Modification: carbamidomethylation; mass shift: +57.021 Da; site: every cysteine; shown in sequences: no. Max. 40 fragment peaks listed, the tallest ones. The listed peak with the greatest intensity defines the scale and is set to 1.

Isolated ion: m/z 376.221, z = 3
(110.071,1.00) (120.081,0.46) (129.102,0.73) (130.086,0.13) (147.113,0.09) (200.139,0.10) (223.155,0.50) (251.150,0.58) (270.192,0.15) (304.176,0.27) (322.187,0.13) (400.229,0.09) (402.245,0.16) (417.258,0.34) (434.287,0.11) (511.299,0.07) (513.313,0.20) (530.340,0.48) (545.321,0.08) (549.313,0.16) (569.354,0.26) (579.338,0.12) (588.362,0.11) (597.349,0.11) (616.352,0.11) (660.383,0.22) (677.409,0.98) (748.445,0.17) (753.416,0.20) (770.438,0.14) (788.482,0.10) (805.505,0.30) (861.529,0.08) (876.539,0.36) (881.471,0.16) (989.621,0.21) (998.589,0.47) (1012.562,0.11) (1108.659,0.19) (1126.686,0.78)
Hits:
* RLFQAHQVK	99%
Modified residues: none; Calculated monoisotopic mass: 1125.6407 Da; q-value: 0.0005; Protein: MRN complex-interacting protein (MRNIP, Q6NTE8); Taxon: Homo sapiens; Residues whose order the peaks leave open: R1-L2
Labelled peaks: 110.071 = imm. H; 120.081 = imm. F; 129.102 = y1-H2O; 130.086 = y1-NH3; 147.113 = y1; 270.192 = b2; 400.229 = b3-NH3; 417.258 = b3; 511.299 = y4; 545.321 = b4; 588.362 = a5; 616.352 = b5; 753.416 = b6; 881.471 = b7
Probably co-isolated: HLAKFLRNK [z=3] - 251.150 = b2; 322.187 = b3; 530.340 = y4; 597.349 = b5; 677.409 = y5; 805.505 = y6; 876.539 = y7; 989.621 = y8

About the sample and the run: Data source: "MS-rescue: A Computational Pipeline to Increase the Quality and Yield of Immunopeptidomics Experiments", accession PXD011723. Organism(s): Homo sapiens. Sample conditions: strain: Jurkat; material: cells; health: T-cell acute lymphoblastic leukemia; treatment: lysis with Triton X-100; dose: 0.113% (w/v); detergent concentration: high relative to critical micelle concentration; extract: HLA class I immunoprecipitation (W6/32); fraction: pooled odd fractions. Undigested sample; no protease applied. The mass spectrometer was Orbitrap Fusion Lumos.